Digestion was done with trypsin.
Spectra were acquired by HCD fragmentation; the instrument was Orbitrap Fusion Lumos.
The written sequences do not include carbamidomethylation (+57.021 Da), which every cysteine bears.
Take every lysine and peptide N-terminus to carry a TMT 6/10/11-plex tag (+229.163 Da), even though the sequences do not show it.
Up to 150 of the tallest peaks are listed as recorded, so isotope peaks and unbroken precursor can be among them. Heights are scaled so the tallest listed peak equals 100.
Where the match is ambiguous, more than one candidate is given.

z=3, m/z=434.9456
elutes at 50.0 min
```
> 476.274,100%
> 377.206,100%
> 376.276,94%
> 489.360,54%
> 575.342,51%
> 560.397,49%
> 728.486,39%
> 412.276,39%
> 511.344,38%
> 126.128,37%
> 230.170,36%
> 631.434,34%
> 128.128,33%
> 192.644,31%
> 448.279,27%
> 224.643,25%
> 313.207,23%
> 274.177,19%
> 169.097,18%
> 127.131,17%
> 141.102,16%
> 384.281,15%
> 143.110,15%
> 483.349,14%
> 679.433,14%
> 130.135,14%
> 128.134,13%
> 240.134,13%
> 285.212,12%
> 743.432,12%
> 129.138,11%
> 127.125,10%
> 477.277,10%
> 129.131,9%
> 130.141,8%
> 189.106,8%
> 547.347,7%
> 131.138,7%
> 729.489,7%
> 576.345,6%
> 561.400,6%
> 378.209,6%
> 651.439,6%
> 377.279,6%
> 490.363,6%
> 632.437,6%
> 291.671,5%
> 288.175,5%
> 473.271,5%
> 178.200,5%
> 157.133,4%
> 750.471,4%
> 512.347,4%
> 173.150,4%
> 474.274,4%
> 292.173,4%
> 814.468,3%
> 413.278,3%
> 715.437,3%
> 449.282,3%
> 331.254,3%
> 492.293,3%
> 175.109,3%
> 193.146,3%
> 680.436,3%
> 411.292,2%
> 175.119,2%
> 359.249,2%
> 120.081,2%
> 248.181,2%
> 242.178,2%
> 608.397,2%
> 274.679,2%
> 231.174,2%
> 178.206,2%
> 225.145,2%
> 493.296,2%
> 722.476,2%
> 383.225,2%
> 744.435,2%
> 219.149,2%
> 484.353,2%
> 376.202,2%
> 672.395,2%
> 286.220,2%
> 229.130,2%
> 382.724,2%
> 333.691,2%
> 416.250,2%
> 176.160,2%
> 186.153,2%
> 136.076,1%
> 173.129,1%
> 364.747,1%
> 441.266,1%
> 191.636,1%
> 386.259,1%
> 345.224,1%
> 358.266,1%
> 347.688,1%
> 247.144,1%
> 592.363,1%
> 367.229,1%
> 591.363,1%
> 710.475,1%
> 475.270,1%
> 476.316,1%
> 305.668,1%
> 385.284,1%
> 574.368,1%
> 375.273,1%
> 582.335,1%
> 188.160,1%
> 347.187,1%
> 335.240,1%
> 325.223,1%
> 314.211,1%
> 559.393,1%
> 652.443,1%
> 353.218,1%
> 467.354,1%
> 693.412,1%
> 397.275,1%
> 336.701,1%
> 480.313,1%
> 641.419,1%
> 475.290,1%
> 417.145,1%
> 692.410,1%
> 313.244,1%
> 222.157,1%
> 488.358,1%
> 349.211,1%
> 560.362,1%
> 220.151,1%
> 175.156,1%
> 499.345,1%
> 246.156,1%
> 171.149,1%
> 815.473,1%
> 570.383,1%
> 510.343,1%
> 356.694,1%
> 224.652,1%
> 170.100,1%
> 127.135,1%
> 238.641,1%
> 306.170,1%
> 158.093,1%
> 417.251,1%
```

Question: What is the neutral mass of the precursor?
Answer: The m/z less the proton mass (1.00728), all multiplied by 3, is 1301.815 Da.

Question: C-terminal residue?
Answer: K = lysine.

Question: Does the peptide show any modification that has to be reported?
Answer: Yes. Modification list: oxidation on M1.

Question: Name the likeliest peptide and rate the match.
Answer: M[Oxidation]VVPAALK
Match probability: 0.99

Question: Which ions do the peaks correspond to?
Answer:
m/z 476.274: b2
m/z 377.206: b1
m/z 376.276: y1
m/z 489.360: y2
m/z 575.342: b3
m/z 560.397: y3
m/z 728.486: y5
m/z 412.276: b2-CH4SO
m/z 511.344: b3-CH4SO
m/z 126.128: tag reporter
m/z 230.170: intact tag
m/z 631.434: y4
m/z 128.128: tag reporter
m/z 448.279: a2
m/z 169.097: int PA
m/z 127.131: tag reporter
m/z 141.102: int PA-CO
m/z 679.433: b5-CH4SO
m/z 130.135: tag reporter
m/z 128.134: tag reporter
m/z 240.134: int PAA
m/z 743.432: b5
m/z 129.138: tag reporter
m/z 127.125: tag reporter
m/z 477.277: b2 M+1
m/z 129.131: tag reporter
m/z 130.141: tag reporter
m/z 547.347: a3
m/z 131.138: tag reporter
m/z 729.489: y5 M+1
m/z 576.345: b3 M+1
m/z 561.400: y3 M+1
m/z 378.209: b1 M+1
m/z 377.279: y1 M+1
m/z 490.363: y2 M+1
m/z 632.437: y4 M+1
m/z 750.471: b6-CH4SO
m/z 512.347: b3-CH4SO M+1
m/z 814.468: b6
m/z 413.278: b2-CH4SO M+1
m/z 715.437: a5
m/z 449.282: a2 M+1
m/z 680.436: b5-CH4SO M+1
m/z 359.249: y1-NH3
m/z 608.397: b4-CH4SO
m/z 231.174: intact tag M+1
m/z 744.435: b5 M+1
m/z 672.395: b4
m/z 364.747: y5²⁺
m/z 358.266: y1-H2O
m/z 353.218: int PAAL
m/z 349.211: a1
m/z 815.473: b6 M+1
m/z 170.100: int PA M+1
m/z 127.135: tag reporter

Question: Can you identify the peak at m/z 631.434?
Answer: The ion y4 accounts for m/z 631.434: the last 4 residues (AALK), charge 1+.

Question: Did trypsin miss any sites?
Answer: None present.